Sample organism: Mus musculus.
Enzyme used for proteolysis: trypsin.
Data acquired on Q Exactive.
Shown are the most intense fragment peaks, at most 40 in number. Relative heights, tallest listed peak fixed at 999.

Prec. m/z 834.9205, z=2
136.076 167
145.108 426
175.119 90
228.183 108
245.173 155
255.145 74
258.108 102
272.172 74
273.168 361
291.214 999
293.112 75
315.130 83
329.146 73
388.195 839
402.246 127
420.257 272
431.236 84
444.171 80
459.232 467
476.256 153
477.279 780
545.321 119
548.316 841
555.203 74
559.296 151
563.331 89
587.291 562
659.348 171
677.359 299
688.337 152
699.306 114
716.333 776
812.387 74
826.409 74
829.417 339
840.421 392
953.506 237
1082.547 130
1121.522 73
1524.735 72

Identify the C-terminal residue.
It is lysine (K).

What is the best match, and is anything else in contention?
[iTRAQ4plex]-QDAQELYEAGEK[iTRAQ4plex] - 99%

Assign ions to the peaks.
136.076 imm(Y), 145.108 intact tag, 245.173 a1, 258.108 int QE, 273.168 b1, 291.214 y1, 293.112 int YE, 315.130 int DAQ, 329.146 int AQE, 388.195 b2, 402.246 y2-H2O, 420.257 y2, 431.236 a3, 444.171 int DAQE, 459.232 b3, 477.279 y3, 548.316 y4, 559.296 a4, 587.291 b4, 659.348 y5-H2O, 677.359 y5, 688.337 a5, 699.306 b5-NH3, 716.333 b5, 812.387 b6-NH3, 826.409 prec-NH3^2, 829.417 b6, 840.421 y6, 953.506 y7, 1082.547 y8, 1121.522 b8